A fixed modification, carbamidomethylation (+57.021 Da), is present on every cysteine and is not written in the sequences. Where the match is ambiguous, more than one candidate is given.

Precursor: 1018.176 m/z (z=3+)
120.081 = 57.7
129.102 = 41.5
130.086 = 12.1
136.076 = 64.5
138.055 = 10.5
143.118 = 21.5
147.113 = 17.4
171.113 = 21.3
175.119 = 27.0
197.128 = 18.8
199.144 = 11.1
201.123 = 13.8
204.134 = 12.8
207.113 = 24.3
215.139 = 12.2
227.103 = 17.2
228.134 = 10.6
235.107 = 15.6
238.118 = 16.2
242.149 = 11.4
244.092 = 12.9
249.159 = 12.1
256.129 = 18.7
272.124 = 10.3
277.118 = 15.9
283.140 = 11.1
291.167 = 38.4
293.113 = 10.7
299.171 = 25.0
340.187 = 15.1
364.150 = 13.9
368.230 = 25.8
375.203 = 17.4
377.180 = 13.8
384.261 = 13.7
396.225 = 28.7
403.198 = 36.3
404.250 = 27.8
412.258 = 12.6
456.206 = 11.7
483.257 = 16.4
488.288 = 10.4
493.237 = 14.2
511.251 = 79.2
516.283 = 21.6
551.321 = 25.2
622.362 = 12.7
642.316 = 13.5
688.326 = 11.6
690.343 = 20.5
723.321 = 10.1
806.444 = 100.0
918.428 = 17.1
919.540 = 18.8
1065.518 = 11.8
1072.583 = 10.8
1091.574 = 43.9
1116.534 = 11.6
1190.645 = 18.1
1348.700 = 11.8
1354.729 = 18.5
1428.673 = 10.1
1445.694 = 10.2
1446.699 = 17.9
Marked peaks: 120.081: imm(F); 129.102: y1-H2O; 130.086: y1-NH3; 136.076: imm(Y); 143.118: internal GI-CO; 147.113: y1; 171.113: internal GI; 201.123: internal LS; 204.134: y2; 207.113: internal SF-CO; 228.134: internal AVG; 235.107: internal SF; 256.129: b5++; 272.124: internal VGD; 277.118: internal FE; 283.140: b3; 291.167: y3; 293.113: internal EY; 364.150: internal SFE; 368.230: a4; 396.225: b4; 403.198: internal PSAF; 404.250: y4; 456.206: internal DPDK; 483.257: a5; 493.237: b5-H2O; 511.251: b5; 516.283: internal PSAFI; 551.321: y5; 622.362: y6; 723.321: b7; 806.444: y8; 1065.518: b10; 1091.574: y11; 1190.645: y12; 1348.700: y14; 1428.673: b13
Candidates, best first:
* KN(-17.03)GIDPDKDVSFEYLSAVGDIPSAFISGK - 65%

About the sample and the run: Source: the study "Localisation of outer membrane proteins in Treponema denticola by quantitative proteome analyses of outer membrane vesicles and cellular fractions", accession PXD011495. Species: Treponema denticola ATCC 35405. Label-free proteomics of Treponema denticola outer membrane vesicles and cellular fractions to localise outer membrane proteins and lipoproteins. Whole cell samples are compared with other fractions across replicates. Sample details: strain: ATCC 35405. Cleavage enzyme: trypsin. Measurements were performed with Q Exactive as the instrument.